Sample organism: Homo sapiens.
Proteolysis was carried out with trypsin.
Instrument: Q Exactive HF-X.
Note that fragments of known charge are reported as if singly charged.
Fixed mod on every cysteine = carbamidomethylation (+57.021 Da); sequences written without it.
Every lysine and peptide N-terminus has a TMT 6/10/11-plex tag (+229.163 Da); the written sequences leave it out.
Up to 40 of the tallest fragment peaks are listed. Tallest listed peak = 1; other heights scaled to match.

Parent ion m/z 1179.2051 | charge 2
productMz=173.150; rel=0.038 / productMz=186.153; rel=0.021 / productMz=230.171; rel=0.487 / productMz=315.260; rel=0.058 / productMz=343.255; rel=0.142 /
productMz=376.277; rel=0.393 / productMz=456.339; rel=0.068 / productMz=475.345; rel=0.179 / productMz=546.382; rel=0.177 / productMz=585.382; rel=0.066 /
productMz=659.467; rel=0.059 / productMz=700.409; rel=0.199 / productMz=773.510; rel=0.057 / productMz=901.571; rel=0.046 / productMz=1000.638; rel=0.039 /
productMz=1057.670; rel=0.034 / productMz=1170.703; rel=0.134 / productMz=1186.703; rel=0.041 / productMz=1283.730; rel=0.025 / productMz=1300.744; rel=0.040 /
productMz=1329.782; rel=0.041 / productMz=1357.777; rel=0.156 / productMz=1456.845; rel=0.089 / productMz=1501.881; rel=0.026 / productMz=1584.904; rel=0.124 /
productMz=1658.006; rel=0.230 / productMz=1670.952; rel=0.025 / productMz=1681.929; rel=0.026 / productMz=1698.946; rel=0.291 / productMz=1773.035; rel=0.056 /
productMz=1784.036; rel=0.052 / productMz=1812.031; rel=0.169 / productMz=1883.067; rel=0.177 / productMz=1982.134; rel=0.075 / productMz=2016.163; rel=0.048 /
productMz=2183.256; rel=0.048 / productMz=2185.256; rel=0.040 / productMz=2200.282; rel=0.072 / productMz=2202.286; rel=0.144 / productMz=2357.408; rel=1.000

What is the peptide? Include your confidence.
LLEDKNGEVQNLAVK - 0.99

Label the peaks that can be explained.
230.17 -> whole tag, 315.26 -> a1, 343.26 -> b1, 376.28 -> y1, 456.34 -> b2, 475.35 -> y2, 546.38 -> y3, 585.38 -> b3, 659.47 -> y4, 700.41 -> b4, 773.51 -> y5, 901.57 -> y6, 1000.64 -> y7, 1057.67 -> b5, 1170.70 -> parent-NH3(2+), 1186.70 -> y9, 1283.73 -> y10-NH3, 1300.74 -> y10, 1329.78 -> a8, 1357.78 -> b8, 1456.85 -> b9, 1584.90 -> b10, 1658.01 -> y11, 1670.95 -> a11, 1681.93 -> b11-NH3, 1698.95 -> b11, 1773.04 -> y12, 1784.04 -> a12, 1812.03 -> b12, 1883.07 -> b13, 1982.13 -> b14, 2357.41 -> parent

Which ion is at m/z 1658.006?
The identity of the m/z 1658.006 peak is y11: the last 11 residues (KNGEVQNLAVK), charge 1+.

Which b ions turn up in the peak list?
b1, b2, b3, b4, b5, b8, b9, b10, b11, b12, b13 and b14.